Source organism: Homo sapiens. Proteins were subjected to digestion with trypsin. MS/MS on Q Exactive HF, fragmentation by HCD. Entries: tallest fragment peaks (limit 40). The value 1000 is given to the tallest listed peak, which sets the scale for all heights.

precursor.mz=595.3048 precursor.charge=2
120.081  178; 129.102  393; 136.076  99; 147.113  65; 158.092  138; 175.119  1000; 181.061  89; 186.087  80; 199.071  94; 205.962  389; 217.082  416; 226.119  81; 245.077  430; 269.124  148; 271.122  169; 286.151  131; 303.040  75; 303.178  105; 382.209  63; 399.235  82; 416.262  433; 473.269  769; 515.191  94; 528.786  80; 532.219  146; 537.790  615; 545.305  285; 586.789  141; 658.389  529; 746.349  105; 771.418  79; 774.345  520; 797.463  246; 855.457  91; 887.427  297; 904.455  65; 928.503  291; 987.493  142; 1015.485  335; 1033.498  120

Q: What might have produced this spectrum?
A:
1. DEMRLELQR | 99%

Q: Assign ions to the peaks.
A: 175.119 is y1 | 473.269 is y7^2+ | 537.790 is y8^2+ | 658.389 is y5 | 774.345 is b6 | 416.262 is y3 | 245.077 is b2 | 217.082 is a2 | 1015.485 is b8 | 887.427 is b7 | 928.503 is y7-NH3 | 545.305 is y4 | 797.463 is y6-NH3 | 532.219 is b4 | 987.493 is a8 | 586.789 is precursor-NH3^2+ | 158.092 is y1-NH3 | 286.151 is y2-NH3 | 746.349 is a6 | 303.178 is y2 | 515.191 is b4-NH3 | 399.235 is y3-NH3 | 528.786 is y8-H2O^2+

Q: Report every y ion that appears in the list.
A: y1, y2, y3, y4, y5, y7 and y8.

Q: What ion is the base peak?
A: Peak at m/z 175.119, assigned y1: the last residue (R), charge 1+.

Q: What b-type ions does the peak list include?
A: b2, b4, b6, b7 and b8.

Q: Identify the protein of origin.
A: Somatostatin (SST, P61278), residues 80 to 88.